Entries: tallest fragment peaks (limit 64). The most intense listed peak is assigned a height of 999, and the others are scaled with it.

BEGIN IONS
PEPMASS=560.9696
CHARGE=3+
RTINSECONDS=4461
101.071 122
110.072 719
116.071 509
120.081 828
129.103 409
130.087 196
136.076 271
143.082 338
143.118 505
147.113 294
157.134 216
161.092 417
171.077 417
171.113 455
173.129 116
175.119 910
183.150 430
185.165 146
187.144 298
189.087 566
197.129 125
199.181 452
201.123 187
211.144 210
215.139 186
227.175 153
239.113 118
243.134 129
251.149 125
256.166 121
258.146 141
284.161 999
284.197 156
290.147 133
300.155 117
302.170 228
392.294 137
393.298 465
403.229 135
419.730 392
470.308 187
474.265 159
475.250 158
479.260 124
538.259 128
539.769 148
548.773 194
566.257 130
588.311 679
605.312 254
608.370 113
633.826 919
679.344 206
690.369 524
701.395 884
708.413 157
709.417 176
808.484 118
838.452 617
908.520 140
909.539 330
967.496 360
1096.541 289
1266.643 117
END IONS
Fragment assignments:
  110.072 immonium H
  143.118 LG-CO internal
  161.092 a2
  171.077 b2-H2O
  171.113 LG internal
  175.119 y1
  187.144 TL-CO internal
  189.087 b2
  197.129 TL-H2O internal
  199.181 LL-CO internal
  215.139 TL internal
  227.175 LL internal
  243.134 LE internal
  251.149 HL internal
  284.161 b3-H2O
  284.197 LLG internal
  290.147 y2
  300.155 GLE internal
  302.170 b3
  403.229 y3
  419.730 y7 2+
  474.265 y4
  475.250 y8-H2O 2+
  539.769 y9-H2O 2+
  548.773 y9 2+
  588.311 y5
  605.312 y10 2+
  633.826 y11 2+
  690.369 y12 2+
  701.395 y6
  838.452 y7
  967.496 y8
  1096.541 y9
  1266.643 y11
Leading candidate: STLLGLEEHLNALDR, 0.99
Modifications: none; Chemical formula: C72H121N21O25; Mass error: +1.6 ppm; Matched intensity: 65%; Bond coverage: 13 of 14; Source protein: Triokinase/FMN cyclase (TKFC, Q3LXA3)

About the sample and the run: Sample: Homo sapiens. Sample conditions: material: liver tissue; method: LC-MS/MS, Q Exactive HF. Fragmentation type: HCD.